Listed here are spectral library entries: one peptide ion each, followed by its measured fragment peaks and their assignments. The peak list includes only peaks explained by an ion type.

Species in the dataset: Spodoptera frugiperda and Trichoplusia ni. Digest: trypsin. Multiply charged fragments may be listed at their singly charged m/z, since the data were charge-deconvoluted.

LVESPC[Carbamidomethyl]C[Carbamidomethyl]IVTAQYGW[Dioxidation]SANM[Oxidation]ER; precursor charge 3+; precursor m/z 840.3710
133.043,22 C(cam) immonium
136.076,94 Y immonium
158.092,7 y(1)-NH3+
175.119,63 y(1)+
185.165,100 a(2)+
213.159,68 b(2)+
274.119,12 y(4)-H2O++
301.151,18 internal-TAQ
304.161,14 y(2)+
342.202,16 b(3)+
418.120,35 internal-PC[Carbamidomethyl]C[Carbamidomethyl]
429.234,10 b(4)+
451.196,9 y(3)+
501.242,12 y(4)-CH4SO+
531.204,36 internal-PC[Carbamidomethyl]C[Carbamidomethyl]I
565.237,23 y(4)+
572.281,17 y(5)-CH4SO+
630.272,28 internal-PC[Carbamidomethyl]C[Carbamidomethyl]IV
636.269,26 y(5)+
659.311,25 y(6)-CH4SO+
723.307,32 y(6)+
731.325,7 internal-PC[Carbamidomethyl]C[Carbamidomethyl]IVT
846.344,36 b(7)+
877.377,14 y(7)-CH4SO+
924.342,8 y(7)-NH3+
934.400,86 y(8)-CH4SO+
941.381,13 y(7)+
959.428,26 b(8)+
998.392,71 y(8)+
1058.494,10 b(9)+
1097.462,53 y(9)-CH4SO+
1141.532,12 b(10)-H2O+
1161.462,45 y(9)+
1225.518,20 y(10)-CH4SO+
1296.565,8 y(11)-CH4SO+
1397.606,12 y(12)-CH4SO+
1461.615,8 y(12)+
Match confidence: high